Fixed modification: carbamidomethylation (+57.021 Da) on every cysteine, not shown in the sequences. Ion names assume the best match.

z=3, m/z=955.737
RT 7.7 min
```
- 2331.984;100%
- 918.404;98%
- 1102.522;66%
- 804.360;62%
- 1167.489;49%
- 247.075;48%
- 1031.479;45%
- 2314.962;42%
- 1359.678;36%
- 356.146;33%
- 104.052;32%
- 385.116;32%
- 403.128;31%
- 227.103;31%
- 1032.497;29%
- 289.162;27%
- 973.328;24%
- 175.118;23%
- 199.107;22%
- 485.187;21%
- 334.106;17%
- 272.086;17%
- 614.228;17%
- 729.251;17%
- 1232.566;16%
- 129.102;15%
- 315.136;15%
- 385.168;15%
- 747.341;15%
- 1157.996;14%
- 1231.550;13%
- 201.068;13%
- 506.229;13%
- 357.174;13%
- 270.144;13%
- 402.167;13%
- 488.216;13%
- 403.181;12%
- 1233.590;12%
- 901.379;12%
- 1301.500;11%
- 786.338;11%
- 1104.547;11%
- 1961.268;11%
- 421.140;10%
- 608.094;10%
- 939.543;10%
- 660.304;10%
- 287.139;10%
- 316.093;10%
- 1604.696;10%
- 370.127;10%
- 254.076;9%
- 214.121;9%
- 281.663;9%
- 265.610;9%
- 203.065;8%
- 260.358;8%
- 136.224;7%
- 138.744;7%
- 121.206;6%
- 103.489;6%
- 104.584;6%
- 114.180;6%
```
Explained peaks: 175.118 y1 +R, 289.162 y2 +N, 660.304 y6, 747.341 y7 +S, 804.360 y8 +G, 918.404 y9 +N, 1031.479 y10 +I, 1102.522 y11 +A, 1359.678 y13 +KE, 2331.984 y21, 247.075 b2 +MD, 334.106 b3 +S, 421.140 b4 +S, 901.379 y9-NH3, 2314.962 y21-NH3, 316.093 b3-H2O, 403.128 b4-H2O, 199.107 internal PE-CO, 203.065 internal DS, 227.103 internal PE, 356.146 internal PEE, 403.181 internal DSSL, 485.187 internal PEEE, 614.228 internal PEEEE, 104.052 Imm-M
Sequences that fit:
1) MDSSLPEEEEDEDKEAINGSGNAENR (0.99)
Calculated mass: 2864.1890 Da; Explained intensity: 61%; Order not shown by the fragments: M1-D2, P6-D13, K14-E15, G21-E24

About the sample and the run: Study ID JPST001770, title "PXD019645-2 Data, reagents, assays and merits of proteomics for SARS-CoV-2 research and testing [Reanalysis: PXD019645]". The protease here was trypsin. Analysis was carried out on Orbitrap Fusion Lumos.